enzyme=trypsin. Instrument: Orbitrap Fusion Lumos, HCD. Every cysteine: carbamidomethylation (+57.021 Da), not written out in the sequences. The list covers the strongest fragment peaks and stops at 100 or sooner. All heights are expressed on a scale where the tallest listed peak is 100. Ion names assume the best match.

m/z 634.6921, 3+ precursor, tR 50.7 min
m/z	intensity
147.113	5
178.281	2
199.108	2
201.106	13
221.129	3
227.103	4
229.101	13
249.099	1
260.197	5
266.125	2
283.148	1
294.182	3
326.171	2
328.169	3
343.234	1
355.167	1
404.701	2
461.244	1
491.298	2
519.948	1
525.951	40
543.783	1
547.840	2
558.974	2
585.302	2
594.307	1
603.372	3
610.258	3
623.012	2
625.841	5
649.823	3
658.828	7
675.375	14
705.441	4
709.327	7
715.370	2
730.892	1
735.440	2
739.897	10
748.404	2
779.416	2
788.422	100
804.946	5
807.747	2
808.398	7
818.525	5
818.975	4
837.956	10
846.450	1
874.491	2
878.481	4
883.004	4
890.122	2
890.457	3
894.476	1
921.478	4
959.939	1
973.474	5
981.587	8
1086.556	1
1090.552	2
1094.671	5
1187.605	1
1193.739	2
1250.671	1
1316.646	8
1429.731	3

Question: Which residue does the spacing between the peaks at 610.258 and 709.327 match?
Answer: The gap comes to 99.069. The residue that fits is valine (V), residue mass 99.068.

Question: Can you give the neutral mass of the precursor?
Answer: The expression (m/z − 1.00728) × 3 evaluates to 1901.054 Da.

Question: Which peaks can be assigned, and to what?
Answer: 739.897 is b13-17^2, 981.587 is y8, 808.398 is b7, 709.327 is b6, 1094.671 is y9, 147.113 is y1, 818.525 is y7, 804.946 is b14^2, 883.004 is y15^2, 818.975 is y14^2, 878.481 is b15^2, 921.478 is b8, 705.441 is y6, 610.258 is b5, 294.182 is y2, 748.404 is b13^2, 266.125 is b2, 1193.739 is y10, 547.840 is y9^2, 404.701 is b7^2, 874.491 is y15-17^2, 491.298 is y8^2, 461.244 is b8^2, 249.099 is b2-17, 355.167 is b6^2

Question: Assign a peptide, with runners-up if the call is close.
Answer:
  HQNTEVVLYLARALFK (prob. 99%)

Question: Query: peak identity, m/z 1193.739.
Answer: m/z 1193.739 = y10; the last 10 residues (VLYLARALFK), charge 1+.